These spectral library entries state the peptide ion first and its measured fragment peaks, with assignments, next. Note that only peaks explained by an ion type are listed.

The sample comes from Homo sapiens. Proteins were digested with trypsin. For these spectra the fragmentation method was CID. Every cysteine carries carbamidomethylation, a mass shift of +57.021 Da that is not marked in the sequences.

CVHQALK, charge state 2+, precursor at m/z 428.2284
* 86.097:23.3 [imm. L/I]
* 110.069:27.5 [imm. H]
* 130.087:14.3 [y1-NH3+]
* 232.112:62.3 [a2+]
* 260.106:29.2 [b2+]
* 260.195:22.3 [y2+]
* 298.629:50.7 [b5++]
* 379.152:10.6 [b3-H2O+]
* 397.169:25.9 [b3+]
* 450.244:59.3 [HQAL internal]
* 596.259:100.0 [b5+]
* 691.332:12.0 [b6-H2O+]
* 695.422:12.6 [y6+]
* 709.339:87.2 [b6+]
ID confidence: 85%

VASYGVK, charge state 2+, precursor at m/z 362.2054
* 72.081:100.0 [imm. V]
* 84.081:1.8 [imm. K-NH3]
* 129.103:3.1 [y1-H2O+]
* 130.086:2.8 [y1-NH3+]
* 143.118:15.7 [a2+]
* 147.113:11.7 [y1+]
* 171.112:12.6 [b2+]
* 223.106:1.3 [SY-CO internal]
* 246.180:2.8 [y2+]
* 251.101:2.8 [SY internal]
* 258.147:1.4 [b3+]
* 303.204:8.2 [y3+]
* 308.125:4.1 [SYG internal]
* 312.670:3.0 [y6++]
* 320.158:1.3 [YGV internal]
* 353.197:2.9 [parent-H2O++]
* 379.159:2.9 [ASYG internal]
* 450.232:3.5 [a5+]
* 466.269:3.4 [y4+]
* 478.235:3.3 [b5+]
* 553.298:38.6 [y5+]
* 606.323:1.9 [y6-H2O+]
* 624.335:44.6 [y6+]
ID confidence: 99%